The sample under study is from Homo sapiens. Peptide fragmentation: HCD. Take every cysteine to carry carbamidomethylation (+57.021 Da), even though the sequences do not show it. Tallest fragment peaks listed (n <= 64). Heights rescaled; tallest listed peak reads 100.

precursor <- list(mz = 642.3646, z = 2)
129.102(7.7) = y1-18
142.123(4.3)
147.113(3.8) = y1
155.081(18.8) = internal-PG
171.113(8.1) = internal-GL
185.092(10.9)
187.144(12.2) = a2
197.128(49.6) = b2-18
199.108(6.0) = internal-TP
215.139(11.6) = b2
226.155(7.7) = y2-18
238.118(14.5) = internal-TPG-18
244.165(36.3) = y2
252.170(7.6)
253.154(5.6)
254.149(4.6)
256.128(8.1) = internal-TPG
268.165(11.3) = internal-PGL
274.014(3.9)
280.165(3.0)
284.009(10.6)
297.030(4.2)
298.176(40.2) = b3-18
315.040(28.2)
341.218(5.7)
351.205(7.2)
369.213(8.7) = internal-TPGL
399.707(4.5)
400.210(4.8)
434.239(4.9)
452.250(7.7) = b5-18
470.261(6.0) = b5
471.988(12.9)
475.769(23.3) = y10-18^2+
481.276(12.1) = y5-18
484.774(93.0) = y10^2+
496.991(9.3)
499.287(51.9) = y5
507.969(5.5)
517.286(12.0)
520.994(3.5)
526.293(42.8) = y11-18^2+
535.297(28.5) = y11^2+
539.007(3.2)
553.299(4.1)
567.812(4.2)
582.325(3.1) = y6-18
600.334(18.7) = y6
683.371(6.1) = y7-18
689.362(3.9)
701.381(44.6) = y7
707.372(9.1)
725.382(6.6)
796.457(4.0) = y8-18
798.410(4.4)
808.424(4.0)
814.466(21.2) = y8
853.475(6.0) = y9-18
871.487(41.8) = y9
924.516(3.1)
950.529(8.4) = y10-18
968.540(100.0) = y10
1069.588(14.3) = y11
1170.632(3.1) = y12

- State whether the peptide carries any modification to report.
  The answer is no.

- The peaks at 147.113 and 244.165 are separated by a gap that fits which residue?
  The spacing of 97.052 matches proline (P), whose residue mass is 97.053.

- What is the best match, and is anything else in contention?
    LTTPGLTTPGTPK	very strong, 99%

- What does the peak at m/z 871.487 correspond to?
  The ion y9 accounts for m/z 871.487: the last 9 residues (GLTTPGTPK), charge 1+.

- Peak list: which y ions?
  y1, y2, y5, y6, y7, y8, y9, y10, y11 and y12.

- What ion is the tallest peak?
  m/z 968.540 is y10: the last 10 residues (PGLTTPGTPK), charge 1+.

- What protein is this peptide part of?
  Dipeptidase 3 (DPEP3, Q9H4B8), residues 64 to 76.